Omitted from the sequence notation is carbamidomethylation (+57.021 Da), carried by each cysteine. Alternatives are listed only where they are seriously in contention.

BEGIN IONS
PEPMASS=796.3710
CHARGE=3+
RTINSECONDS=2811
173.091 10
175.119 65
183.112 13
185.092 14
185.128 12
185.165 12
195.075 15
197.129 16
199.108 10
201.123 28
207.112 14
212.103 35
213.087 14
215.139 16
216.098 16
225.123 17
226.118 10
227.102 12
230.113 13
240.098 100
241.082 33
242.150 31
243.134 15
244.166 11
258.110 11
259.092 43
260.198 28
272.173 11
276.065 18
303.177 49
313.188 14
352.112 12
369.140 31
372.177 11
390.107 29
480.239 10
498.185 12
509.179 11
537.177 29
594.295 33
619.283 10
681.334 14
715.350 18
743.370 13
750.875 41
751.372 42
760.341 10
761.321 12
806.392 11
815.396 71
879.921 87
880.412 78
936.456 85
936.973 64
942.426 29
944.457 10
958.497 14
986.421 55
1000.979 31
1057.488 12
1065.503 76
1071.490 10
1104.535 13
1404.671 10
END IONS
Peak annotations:
| m/z | ion |
|---|---|
| 175.12 | y_1 +R |
| 303.18 | y_2 +Q |
| 480.24 | y_7 2+ |
| 594.30 | y_9 2+ +VE |
| 715.35 | y_11 2+ +LE |
| 750.88 | y_12 2+ +A |
| 815.40 | y_13 2+ +E |
| 879.92 | y_14 2+ +E |
| 936.46 | y_15 2+ +L |
| 1000.98 | y_16 2+ +E |
| 1065.50 | y_17 2+ +E |
| 258.11 | b_2 +EQ |
| 1071.49 | b_9 |
| 942.43 | y_7-NH3 |
| 806.39 | y_13-H2O 2+ |
| 240.10 | b_2-H2O |
| 241.08 | b_2-NH3 |
| 369.14 | b_3-H2O |
| 498.19 | b_4-H2O |
| 230.11 | a_2 |
| 185.13 | internal AL |
| 215.14 | internal EL-CO |
| 225.12 | internal EL-H2O |
| 243.13 | internal EL |
| 259.09 | internal EE |
| 372.18 | internal EEL |
| 751.37 | y_12 2+ iso1 |
Plausible peptides:
1) EQEELEEALEVERQENEQR (confidence 99%)
Modifications: none
Precursor mass error: +1.1 ppm
Intensity explained: 57%
Source protein: CDK-activating kinase assembly factor MAT1 (MNAT1, P51948)
Organism: Homo sapiens
Measured neutral mass: 2386.091 Da

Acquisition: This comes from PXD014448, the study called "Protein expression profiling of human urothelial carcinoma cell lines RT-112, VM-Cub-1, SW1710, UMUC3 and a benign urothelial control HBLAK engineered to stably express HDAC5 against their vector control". Organism(s): Homo sapiens. Cleaved with trypsin. Spectra from Q Exactive, fragmentation method HCD.